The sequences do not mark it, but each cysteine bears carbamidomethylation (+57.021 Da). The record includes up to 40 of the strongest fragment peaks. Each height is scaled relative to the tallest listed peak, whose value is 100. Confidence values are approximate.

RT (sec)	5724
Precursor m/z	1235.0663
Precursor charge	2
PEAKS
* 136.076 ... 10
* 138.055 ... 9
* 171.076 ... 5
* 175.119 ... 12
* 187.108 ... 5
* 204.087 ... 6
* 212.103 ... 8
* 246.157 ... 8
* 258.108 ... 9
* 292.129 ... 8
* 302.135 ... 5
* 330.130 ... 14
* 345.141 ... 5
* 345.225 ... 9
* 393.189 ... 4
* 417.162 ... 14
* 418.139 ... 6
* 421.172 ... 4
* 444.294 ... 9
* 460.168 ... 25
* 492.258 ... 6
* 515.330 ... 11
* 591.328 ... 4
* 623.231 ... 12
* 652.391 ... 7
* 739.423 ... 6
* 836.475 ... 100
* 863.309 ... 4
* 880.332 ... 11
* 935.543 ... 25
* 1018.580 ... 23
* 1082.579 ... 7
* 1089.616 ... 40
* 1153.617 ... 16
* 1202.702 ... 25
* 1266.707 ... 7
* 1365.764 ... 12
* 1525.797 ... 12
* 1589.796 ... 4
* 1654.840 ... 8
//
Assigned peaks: 136.08 imm(Y), 175.12 y1, 212.10 b2-H2O, 246.16 y2, 258.11 internal QE, 292.13 internal YQ, 330.13 internal VDD, 345.14 b3, 345.23 y3, 393.19 internal PSHA, 418.14 internal QEC, 421.17 internal YQE, 444.29 y4, 460.17 b4, 492.26 internal PSHAV, 515.33 y5, 591.33 internal PSHAVV, 623.23 b5, 652.39 y6, 739.42 y7, 836.48 y8, 863.31 b7-NH3, 880.33 b7, 935.54 y9, 1018.58 y10-CH4SO, 1082.58 y10, 1089.62 y11-CH4SO, 1153.62 y11, 1202.70 y12-CH4SO, 1266.71 y12, 1365.76 y13-CH4SO, 1525.80 y14-CH4SO, 1589.80 y14, 1654.84 y15-CH4SO
Peptide candidates:
1. (carb)-SVDDYQECYLAM(ox)VPSHAVVAR, probability 85%
Mods: carbamylation on the N-terminus and oxidation on M12 | Monoisotopic mass: 2468.1100 Da | Backbone bonds with an ion: 16 of 20 | From protein: Serotransferrin (TF, Q29443) | Protein's organism: Bos taurus | Observed mass: 2468.118 Da

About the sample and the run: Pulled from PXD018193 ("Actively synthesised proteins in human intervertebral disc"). Organism(s): Homo sapiens. Proteolysis was carried out with trypsin. Instrument: Orbitrap Fusion Lumos (fragmentation by HCD).